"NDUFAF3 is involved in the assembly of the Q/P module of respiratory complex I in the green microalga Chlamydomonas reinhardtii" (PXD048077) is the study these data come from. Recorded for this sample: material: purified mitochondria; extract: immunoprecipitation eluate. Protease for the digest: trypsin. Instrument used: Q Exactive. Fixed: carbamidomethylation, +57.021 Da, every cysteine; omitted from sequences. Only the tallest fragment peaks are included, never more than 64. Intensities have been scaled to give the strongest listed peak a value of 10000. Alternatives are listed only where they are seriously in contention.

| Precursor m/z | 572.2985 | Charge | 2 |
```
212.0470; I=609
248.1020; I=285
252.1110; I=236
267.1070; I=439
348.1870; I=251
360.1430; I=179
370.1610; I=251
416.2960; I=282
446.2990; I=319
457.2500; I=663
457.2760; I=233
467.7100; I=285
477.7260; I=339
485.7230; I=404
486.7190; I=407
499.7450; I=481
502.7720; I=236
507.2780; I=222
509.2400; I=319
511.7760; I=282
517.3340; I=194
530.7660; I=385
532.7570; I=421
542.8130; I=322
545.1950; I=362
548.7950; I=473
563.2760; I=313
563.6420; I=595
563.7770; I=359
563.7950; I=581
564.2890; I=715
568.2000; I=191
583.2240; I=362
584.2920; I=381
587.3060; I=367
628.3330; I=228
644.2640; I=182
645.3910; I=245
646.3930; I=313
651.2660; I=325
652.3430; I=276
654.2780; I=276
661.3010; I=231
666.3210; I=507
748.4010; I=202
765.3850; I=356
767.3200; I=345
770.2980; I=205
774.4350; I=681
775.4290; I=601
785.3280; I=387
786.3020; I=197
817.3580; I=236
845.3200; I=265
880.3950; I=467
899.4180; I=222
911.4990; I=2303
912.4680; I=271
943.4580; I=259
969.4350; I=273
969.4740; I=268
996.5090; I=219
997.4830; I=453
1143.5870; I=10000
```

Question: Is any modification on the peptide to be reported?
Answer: None.

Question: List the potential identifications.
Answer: MTHEQASLVK
Reliability: high

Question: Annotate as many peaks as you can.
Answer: 1143.5870 -> precursor; 911.4990 -> y(8); 774.4350 -> y(7); 880.3950 -> b(8)-H2O; 997.4830 -> b(9); 785.3280 -> b(7); 563.7770 -> precursor-NH3 2+; 767.3200 -> b(7)-H2O; 446.2990 -> y(4); 370.1610 -> b(3); 645.3910 -> y(6); 517.3340 -> y(5)

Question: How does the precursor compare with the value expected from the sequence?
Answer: That is an error of +6.2 ppm, since the calculated m/z is 572.2950.

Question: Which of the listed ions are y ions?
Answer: y4, y5, y6, y7 and y8.

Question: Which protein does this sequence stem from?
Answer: Acyl-CoA oxidase (CHLRE_16g695100v5, A0A2K3CS90), residues 373 to 382.